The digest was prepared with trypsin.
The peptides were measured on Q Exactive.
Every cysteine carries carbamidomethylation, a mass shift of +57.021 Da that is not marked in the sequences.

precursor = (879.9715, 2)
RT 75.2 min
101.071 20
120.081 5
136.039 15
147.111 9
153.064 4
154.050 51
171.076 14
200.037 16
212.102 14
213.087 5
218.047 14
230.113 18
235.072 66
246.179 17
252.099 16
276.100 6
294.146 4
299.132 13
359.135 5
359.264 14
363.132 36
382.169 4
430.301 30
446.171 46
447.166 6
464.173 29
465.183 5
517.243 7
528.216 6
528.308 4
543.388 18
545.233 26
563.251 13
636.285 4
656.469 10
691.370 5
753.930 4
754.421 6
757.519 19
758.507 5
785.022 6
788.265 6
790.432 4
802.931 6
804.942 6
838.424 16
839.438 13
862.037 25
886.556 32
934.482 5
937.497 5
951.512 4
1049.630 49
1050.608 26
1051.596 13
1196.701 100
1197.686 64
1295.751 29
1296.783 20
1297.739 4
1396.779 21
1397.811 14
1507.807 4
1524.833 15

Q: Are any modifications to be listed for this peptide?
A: Yes, it is modified: oxidation on M2.

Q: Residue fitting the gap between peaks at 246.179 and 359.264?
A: The residue mass of leucine or isoleucine (L/I) is 113.084, which matches the gap of 113.085.

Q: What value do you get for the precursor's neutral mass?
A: By the relation M = (m/z − 1.00728) × 2, M is 1757.928 Da.

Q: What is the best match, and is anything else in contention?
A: SM(+15.99)QTVFYETLLALVK - confident, 99%

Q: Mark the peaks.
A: 147.111 [y1], 246.179 [y2], 359.264 [y3], 430.301 [y4], 543.388 [y5], 656.469 [y6], 757.519 [y7], 886.556 [y8], 1049.630 [y9], 1196.701 [y10], 1295.751 [y11], 235.072 [b2], 363.132 [b3], 464.173 [b4], 563.251 [b5], 753.930 [y13-H2O^2], 754.421 [y13-NH3^2], 171.076 [b2-CH4SO], 299.132 [b3-CH4SO], 446.171 [b4-H2O], 545.233 [b5-H2O], 212.102 [QT-H2O internal], 230.113 [QT internal], 276.100 [M(+15.99)Q internal], 101.071 [imm. Q], 120.081 [imm. F]

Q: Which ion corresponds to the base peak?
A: m/z 1196.701 is assigned as y10, that is, the last 10 residues (FYETLLALVK), charge 1+.